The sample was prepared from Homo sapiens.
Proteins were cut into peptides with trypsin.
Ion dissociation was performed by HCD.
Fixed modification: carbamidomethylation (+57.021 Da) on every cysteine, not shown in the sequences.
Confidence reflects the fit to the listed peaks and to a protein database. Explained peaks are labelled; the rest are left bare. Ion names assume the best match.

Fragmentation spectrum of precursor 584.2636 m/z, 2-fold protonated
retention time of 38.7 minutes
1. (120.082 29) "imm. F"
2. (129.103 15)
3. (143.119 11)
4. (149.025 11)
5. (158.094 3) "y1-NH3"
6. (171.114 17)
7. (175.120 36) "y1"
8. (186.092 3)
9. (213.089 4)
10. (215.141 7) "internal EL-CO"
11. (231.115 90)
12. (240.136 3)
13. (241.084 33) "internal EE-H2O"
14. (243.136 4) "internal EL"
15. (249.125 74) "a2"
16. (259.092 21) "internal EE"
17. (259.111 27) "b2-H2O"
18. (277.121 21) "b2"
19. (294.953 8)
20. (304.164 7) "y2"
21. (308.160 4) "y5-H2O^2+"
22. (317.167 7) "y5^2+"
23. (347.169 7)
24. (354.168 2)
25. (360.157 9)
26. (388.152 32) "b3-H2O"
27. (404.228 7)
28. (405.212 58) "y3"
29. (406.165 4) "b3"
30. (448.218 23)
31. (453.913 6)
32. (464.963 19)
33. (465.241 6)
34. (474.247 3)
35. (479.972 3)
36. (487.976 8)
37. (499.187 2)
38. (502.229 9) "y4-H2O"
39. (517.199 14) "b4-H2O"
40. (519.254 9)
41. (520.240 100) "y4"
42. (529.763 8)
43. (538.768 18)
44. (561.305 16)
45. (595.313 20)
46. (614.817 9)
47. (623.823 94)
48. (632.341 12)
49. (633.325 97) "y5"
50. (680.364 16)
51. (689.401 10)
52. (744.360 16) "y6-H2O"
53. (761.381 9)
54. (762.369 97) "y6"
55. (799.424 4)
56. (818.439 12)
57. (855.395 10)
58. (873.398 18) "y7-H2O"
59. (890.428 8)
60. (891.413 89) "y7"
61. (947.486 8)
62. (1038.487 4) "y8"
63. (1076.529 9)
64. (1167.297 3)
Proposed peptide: EFEELDTQ[+0.9840]R
Probability correct: 99%
Modifications: deamidation on Q8; Formula: C49H74N12O21; Monoisotopic mass: 1166.5091 Da; Mass error: +3.0 ppm; Matched intensity: 60%; Backbone bonds with an ion: 8 of 8; Protein: Tyrosine-protein phosphatase non-receptor type 2 (PTPN2, P17706); Position in protein: 8-16; Measured neutral mass: 1166.513 Da